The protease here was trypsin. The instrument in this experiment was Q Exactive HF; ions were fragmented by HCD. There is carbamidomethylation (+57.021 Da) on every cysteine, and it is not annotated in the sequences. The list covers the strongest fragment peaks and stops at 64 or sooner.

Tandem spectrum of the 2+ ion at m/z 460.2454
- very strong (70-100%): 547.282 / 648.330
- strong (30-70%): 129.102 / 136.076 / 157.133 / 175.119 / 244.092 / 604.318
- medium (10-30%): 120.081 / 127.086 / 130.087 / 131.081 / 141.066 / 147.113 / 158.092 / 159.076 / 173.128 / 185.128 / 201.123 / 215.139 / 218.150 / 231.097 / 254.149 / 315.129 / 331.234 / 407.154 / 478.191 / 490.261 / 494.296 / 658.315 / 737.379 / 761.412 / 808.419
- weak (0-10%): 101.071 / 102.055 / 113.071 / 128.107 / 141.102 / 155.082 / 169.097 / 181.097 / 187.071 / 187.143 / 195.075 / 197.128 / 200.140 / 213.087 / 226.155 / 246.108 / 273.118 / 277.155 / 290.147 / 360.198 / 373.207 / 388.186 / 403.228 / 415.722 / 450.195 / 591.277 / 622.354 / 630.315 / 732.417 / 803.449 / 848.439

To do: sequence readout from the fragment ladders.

The 2+ precursor ion, m/z 460.2454, has neutral mass 918.476 Da.

From a start of water plus a proton (19.018), the y ions read from the C-terminal end:
y1 175.119: +156.101 = R
y2 290.147: +115.028 = D
y3 403.228: +113.081 = L/I
y4 490.261: +87.033 = S
y5 547.282: +57.021 = G
y6 648.330: +101.048 = T
y7 761.412: +113.082 = L/I
y8 848.439: +87.027 = S
Last y ion to MH+: 71.04 = A

b fragments, read from the N-terminus, starting with one proton (1.007):
b2 159.076: +158.069 = a gap that could be A + S, or G + T
b4 373.207: +214.131 = a gap that could be L/I + T

This spectrum was matched to ASLTGSLDR, which has a computed mass of 918.477 Da. The steps do not tell L from I, so the letters chosen there are not shown by the ladders.

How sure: 99%
Fragment annotation: y1 +R (175.119); y2 +D (290.147); y3 +L (403.228); y4 +S (490.261); y5 +G (547.282); y6 +T (648.330); y7 +L (761.412); y8 +S (848.439); b2 +AS (159.076); b4 +LT (373.207); y1-NH3 (158.092); y2-NH3 (273.118); y6-H2O (630.315); y8-H2O++ (415.722); b2-H2O (141.066); b3-H2O (254.149); a2 (131.081); internal TGS (246.108)